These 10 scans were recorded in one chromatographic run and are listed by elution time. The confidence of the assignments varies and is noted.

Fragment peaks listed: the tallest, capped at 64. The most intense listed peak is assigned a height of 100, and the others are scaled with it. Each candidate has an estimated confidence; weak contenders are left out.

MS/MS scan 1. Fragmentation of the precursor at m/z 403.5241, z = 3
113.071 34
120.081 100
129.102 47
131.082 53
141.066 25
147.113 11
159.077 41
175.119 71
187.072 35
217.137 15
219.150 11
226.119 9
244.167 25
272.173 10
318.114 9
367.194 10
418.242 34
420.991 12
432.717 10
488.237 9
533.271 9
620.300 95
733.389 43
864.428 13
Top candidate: unidentified

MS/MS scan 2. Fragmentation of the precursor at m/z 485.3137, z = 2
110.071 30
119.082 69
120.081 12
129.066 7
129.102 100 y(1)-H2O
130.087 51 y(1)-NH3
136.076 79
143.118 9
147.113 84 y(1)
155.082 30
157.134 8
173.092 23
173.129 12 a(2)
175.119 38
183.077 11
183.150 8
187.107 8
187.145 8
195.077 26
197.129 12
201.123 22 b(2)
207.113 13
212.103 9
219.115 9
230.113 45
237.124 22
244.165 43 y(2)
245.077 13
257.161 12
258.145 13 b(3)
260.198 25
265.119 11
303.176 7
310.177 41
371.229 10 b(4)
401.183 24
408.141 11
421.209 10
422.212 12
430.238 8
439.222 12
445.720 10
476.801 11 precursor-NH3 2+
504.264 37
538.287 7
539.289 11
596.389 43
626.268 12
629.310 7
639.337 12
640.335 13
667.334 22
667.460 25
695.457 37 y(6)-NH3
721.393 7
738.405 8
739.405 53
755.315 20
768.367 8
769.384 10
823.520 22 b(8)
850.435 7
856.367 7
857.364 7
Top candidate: SIGIKRAPK
Confidence: 0.55
Alternative assignments: RVVGLAVQK [0.15]

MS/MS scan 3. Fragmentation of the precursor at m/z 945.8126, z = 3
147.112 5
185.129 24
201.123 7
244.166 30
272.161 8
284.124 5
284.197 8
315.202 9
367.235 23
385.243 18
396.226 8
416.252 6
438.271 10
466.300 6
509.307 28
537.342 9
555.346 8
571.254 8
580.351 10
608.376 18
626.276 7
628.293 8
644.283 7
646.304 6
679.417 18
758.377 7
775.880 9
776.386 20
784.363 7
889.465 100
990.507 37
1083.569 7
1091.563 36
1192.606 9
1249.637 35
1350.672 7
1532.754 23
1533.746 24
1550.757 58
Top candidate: no confident match

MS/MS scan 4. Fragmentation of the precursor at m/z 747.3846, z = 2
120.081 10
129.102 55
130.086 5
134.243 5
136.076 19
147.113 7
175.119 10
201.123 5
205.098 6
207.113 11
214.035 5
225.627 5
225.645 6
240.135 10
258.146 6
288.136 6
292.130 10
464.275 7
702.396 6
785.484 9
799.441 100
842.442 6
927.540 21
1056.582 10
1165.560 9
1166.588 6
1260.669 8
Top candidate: no reliable match

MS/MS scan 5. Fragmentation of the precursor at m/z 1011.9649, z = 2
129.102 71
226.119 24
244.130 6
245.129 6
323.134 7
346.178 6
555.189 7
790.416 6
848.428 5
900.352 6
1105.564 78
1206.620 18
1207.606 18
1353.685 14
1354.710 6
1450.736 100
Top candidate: unidentified

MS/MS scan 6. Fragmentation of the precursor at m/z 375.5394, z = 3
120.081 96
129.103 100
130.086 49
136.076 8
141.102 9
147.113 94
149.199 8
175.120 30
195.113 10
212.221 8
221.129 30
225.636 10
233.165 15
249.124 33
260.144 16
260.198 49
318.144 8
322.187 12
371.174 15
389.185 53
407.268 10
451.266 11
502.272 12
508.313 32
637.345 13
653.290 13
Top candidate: no confident match

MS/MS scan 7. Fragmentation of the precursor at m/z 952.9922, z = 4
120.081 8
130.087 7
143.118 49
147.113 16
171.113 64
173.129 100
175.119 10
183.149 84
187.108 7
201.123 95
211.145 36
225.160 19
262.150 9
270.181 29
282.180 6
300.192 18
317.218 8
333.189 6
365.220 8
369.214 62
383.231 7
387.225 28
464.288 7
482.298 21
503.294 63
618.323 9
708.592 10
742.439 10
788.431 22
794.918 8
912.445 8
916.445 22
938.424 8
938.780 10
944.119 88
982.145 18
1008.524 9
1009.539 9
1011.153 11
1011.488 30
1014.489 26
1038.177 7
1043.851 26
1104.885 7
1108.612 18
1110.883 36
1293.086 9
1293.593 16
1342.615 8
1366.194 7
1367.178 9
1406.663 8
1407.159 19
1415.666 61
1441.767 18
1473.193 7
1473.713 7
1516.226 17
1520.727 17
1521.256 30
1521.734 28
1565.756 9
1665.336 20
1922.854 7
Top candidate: no reliable match

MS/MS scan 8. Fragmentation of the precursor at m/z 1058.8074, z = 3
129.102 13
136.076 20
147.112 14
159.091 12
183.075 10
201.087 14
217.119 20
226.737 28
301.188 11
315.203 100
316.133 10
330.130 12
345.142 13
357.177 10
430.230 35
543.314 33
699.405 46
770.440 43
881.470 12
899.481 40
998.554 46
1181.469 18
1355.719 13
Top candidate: no confident match

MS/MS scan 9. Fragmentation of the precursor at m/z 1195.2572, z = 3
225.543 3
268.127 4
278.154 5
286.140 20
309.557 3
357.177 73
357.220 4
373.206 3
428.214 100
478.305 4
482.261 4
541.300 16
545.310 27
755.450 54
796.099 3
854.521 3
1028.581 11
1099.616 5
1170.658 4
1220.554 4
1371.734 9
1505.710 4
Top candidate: unidentified

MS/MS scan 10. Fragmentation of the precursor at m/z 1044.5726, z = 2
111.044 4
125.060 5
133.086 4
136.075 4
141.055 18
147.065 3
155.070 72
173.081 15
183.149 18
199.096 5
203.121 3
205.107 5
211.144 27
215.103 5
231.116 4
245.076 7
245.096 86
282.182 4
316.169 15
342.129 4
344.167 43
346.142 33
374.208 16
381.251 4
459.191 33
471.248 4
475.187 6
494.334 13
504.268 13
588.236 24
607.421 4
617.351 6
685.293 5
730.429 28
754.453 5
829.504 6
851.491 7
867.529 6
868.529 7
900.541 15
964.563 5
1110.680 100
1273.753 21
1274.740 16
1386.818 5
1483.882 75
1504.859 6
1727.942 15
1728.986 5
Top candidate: unidentified

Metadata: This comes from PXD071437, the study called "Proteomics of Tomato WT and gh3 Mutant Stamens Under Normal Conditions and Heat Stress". Species sampled: Solanum lycopersicum. Stamens ground, lysed in SDT buffer, FASP tryptic digestion, nano-UPLC coupled to Q Exactive Plus orbitrap mass spectrometer. Conditions of this sample: strain: Micro-Tom; material: stamens from 10 mm floral buds. enzyme=trypsin.